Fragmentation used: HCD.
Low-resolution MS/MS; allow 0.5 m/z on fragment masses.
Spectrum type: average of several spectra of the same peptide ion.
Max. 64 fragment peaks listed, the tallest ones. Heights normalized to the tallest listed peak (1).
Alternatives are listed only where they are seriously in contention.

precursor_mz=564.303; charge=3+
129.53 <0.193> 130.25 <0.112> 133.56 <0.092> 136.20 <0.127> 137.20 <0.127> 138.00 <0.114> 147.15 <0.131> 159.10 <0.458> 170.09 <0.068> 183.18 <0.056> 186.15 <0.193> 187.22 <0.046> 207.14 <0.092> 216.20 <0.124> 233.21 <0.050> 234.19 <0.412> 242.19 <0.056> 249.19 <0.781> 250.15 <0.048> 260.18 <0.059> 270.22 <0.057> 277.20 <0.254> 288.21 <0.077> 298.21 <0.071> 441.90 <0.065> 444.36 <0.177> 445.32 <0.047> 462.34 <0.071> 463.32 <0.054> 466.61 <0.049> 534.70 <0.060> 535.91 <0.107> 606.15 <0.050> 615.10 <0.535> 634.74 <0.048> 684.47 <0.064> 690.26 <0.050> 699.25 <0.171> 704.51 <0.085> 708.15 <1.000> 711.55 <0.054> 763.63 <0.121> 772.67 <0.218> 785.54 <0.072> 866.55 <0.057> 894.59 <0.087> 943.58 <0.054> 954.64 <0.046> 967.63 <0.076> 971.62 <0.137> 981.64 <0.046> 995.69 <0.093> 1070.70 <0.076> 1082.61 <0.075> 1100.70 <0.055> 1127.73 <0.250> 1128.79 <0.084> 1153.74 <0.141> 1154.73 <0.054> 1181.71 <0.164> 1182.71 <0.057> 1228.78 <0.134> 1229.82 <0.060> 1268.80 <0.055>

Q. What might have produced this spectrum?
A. FEWTGPLRPYPISK 0.99

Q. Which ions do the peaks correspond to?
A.
708.15 → y12 2+
249.19 → a2
615.10 → y11 2+
159.10 → W immonium
234.19 → y2
277.20 → b2
1127.73 → y10
772.67 → y13 2+
444.36 → y4
1228.78 → y11
147.15 → y1
136.20 → Y immonium
216.20 → y2-H2O
763.63 → y13-H2O 2+
535.91 → y9 2+
704.51 → y6
1128.79 → y10 isotope
1070.70 → y9
1229.82 → y11 isotope

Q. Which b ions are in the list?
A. b2.

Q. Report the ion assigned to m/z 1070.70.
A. The peak at m/z 1070.70 comes from y9, that is, the last 9 residues (PLRPYPISK), charge 1+.

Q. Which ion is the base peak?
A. The identity of the m/z 708.15 peak is y12 2+: the last 12 residues (WTGPLRPYPISK), charge 2+.

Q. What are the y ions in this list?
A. y1, y2, y4, y6, y9, y10, y11, y12 and y13.